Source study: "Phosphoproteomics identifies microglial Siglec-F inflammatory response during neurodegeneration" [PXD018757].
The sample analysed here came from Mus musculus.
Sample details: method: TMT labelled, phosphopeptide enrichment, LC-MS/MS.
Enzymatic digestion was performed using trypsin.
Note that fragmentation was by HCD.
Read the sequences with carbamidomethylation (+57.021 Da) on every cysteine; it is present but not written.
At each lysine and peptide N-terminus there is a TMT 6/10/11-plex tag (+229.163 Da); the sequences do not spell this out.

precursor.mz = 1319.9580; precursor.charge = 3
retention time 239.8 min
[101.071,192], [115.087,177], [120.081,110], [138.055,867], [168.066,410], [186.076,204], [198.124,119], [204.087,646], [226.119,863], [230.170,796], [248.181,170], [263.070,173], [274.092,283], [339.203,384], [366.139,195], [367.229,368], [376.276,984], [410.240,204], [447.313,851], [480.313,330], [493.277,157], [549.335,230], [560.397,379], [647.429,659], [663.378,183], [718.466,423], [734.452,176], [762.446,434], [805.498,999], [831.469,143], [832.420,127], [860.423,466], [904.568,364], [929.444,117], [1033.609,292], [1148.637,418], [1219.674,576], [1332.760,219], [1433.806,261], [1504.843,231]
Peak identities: 101.071 is Q immonium, 198.124 is int PQ-CO, 226.119 is int PQ, 230.170 is whole tag, 263.070 is int DM[Oxidation], 339.203 is int PQL, 367.229 is b1, 376.276 is y1, 410.240 is int PQLA, 447.313 is y2, 480.313 is b2, 549.335 is b3-H3PO4, 560.397 is y3, 647.429 is y4, 663.378 is b4-H3PO4, 718.466 is y5, 762.446 is b5-H3PO4, 805.498 is y6, 860.423 is b5, 904.568 is y7, 929.444 is b6-H2O, 1033.609 is y8, 1148.637 is y9, 1219.674 is y10, 1332.760 is y11, 1433.806 is y12, 1504.843 is y13
Candidate: HLS[Phospho]NVSSTGS[Phospho]IDM[Oxidation]VDS[Phospho]PQLATLADEVSASLAK
Chance of being right: 0.25
Alternative assignments: HLS[Phospho]NVSS[Phospho]TGSIDM[Oxidation]VDS[Phospho]PQLATLADEVSASLAK (0.25); HLS[Phospho]NVS[Phospho]STGSIDM[Oxidation]VDS[Phospho]PQLATLADEVSASLAK (0.15); HLS[Phospho]NVSST[Phospho]GSIDM[Oxidation]VDS[Phospho]PQLATLADEVSASLAK (0.15)
Too few site-determining ions to place the modification firmly.
Precursor neutral mass: 3956.852 Da